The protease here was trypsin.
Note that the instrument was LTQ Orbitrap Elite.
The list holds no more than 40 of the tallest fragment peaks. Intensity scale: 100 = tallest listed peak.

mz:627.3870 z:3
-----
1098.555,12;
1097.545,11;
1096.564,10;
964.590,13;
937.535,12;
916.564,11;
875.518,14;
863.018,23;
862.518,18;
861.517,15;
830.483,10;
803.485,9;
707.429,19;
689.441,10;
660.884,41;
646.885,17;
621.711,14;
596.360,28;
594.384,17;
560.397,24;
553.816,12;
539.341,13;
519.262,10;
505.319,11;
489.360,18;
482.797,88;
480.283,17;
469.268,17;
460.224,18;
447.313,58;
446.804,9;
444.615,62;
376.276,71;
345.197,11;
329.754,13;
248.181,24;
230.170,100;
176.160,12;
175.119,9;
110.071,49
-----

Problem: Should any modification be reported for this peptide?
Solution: Yes, the peptide bears a TMT 6/10/11-plex tag on the N-terminus, a TMT 6/10/11-plex tag on K1 and a TMT 6/10/11-plex tag on K10.

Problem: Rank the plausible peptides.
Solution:
* [+229.1629]-K[+229.1629]VYDLNEIAK[+229.1629] (secure, 99%)

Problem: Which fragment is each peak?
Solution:
ion	m/z
y1	376.276
y2	447.313
y3	560.397
y4	689.441
y5	803.485
y6	916.564
b4	964.590
b4^2+	482.797
b5^2+	539.341
b6^2+	596.360
b7^2+	660.884
parent-NH3^3+	621.711
tag ion	230.170

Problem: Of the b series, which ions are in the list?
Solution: b4, b5, b6 and b7.